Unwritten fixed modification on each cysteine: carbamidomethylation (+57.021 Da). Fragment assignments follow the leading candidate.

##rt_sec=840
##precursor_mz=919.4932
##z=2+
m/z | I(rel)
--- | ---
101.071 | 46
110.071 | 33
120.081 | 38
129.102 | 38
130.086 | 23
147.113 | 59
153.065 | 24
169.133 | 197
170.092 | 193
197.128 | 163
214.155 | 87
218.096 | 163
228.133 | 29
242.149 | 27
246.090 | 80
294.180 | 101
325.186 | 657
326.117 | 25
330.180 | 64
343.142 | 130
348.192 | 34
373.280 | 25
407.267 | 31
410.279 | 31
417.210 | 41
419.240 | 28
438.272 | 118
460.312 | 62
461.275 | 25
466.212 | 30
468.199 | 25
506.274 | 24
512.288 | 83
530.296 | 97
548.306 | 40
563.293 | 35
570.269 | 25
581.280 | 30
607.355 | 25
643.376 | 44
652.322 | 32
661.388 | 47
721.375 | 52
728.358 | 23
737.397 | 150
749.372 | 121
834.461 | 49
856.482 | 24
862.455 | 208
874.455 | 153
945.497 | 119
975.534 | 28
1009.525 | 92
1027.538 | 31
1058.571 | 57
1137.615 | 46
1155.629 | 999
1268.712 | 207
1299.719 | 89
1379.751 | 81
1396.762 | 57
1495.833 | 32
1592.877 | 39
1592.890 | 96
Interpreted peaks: 147.11 (y1), 294.18 (y2), 407.27 (y3), 737.40 (y6), 874.46 (y7), 945.50 (y8), 1058.57 (y9), 1155.63 (y10), 1268.71 (y11), 1396.76 (y12), 1495.83 (y13), 1592.89 (y14), 246.09 (b2), 343.14 (b3), 570.27 (b5), 129.10 (y1-H2O), 130.09 (y1-NH3), 1137.62 (y10-H2O), 1379.75 (y12-NH3), 326.12 (b3-NH3), 218.10 (a2), 169.13 (int PV-CO), 197.13 (int PV), 214.16 (int QL-CO), 228.13 (int VQ), 242.15 (int QL), 325.19 (int PVQ), 419.24 (int PLAH), 438.27 (int PVQL), 468.20 (int HSGW), 506.27 (int PLAHS), 563.29 (int PLAHSG), 101.07 (imm Q), 110.07 (imm H), 120.08 (imm F)
Best candidate: NMPVQLPLAHSGWLFK (99%)
Formula: C87H132N22O20S; Mass error: +0.5 ppm; Explained intensity: 71%; Bonds covered: 12 of 15; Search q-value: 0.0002; Observed mass: 1836.972 Da; Residues whose order the peaks leave open: N1-M2, S11-W13

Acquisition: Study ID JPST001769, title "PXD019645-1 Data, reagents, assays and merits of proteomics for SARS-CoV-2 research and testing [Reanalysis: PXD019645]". Protease for the digest: trypsin. The spectra were recorded on Orbitrap Fusion Lumos.